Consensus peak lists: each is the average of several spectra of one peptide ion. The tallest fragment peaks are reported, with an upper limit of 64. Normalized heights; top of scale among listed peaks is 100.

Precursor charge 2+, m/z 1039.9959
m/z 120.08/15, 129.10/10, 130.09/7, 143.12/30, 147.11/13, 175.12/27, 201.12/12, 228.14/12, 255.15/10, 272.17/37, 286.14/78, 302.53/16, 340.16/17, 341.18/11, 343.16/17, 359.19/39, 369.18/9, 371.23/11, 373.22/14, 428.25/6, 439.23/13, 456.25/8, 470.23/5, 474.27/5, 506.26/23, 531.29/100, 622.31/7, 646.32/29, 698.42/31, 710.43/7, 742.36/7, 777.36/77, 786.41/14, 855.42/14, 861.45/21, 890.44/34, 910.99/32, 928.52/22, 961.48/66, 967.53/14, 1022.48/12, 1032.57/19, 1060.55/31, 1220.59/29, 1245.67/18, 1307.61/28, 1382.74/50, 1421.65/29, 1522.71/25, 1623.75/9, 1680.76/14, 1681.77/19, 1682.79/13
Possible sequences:
1. GIDLGTTNSC(+57.02)VAIMDGTTPR: 0.99
Matched intensity: 59% | Cleavages seen: 17 of 19 | Source protein: Chaperone protein DnaK (dnaK, P0A6Y8) | Residues: 6-25
Peak identities:
143.12 a2
175.12 y1
255.15 y2-NH3
272.17 y2
286.14 b3
373.22 y3
428.25 a5
456.25 b5
474.27 y4
531.29 y5
646.32 y6
777.36 y7
890.44 y8
961.48 y9
1060.55 y10
1220.59 y11
1307.61 y12
1421.65 y13
1522.71 y14
1623.75 y15
1680.76 y16
1681.77 y16 iso1
1682.79 y16 iso2

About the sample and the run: The sample was prepared from Escherichia coli. Spectra were acquired by HCD fragmentation.